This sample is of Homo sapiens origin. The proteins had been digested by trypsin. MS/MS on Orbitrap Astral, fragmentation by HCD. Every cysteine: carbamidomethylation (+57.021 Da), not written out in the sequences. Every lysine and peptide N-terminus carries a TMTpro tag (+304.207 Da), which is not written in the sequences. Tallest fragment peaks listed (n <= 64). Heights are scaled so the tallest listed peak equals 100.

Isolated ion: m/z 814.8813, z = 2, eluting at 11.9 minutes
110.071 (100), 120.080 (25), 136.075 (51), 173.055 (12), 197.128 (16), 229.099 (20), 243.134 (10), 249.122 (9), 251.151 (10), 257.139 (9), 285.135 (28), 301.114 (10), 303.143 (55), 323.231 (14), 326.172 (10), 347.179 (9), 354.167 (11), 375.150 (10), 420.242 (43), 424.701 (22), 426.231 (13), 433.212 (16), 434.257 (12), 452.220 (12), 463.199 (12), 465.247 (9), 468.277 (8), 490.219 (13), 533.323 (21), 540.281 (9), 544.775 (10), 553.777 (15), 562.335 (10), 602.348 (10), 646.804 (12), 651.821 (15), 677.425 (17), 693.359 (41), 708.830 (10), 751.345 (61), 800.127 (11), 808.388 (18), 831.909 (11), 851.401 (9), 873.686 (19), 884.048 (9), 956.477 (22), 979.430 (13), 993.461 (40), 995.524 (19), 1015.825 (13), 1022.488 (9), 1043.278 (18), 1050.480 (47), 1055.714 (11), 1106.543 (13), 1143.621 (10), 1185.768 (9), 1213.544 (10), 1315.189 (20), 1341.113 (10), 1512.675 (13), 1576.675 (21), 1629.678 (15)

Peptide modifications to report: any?
Modifications to report: none.

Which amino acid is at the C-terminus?
F = phenylalanine.

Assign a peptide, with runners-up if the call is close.
ESDDPMAYIHF
Confidence: 99%
Other contenders: none found

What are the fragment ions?
imm H = 110.071 | imm F = 120.080 | imm Y = 136.075 | y2-H2O = 285.135 | y2 = 303.143 | b1 = 434.257 | PMAY internal = 463.199 | b4 = 751.345 | b6 = 979.430 | y8 = 993.461 | a7 = 1022.488 | b7 = 1050.480 | b8 = 1213.544

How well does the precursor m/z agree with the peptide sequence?
The mass error is -2.0 ppm, as the calculated m/z is 814.8829.

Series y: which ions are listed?
y2 and y8.

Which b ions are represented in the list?
b1, b4, b6, b7 and b8.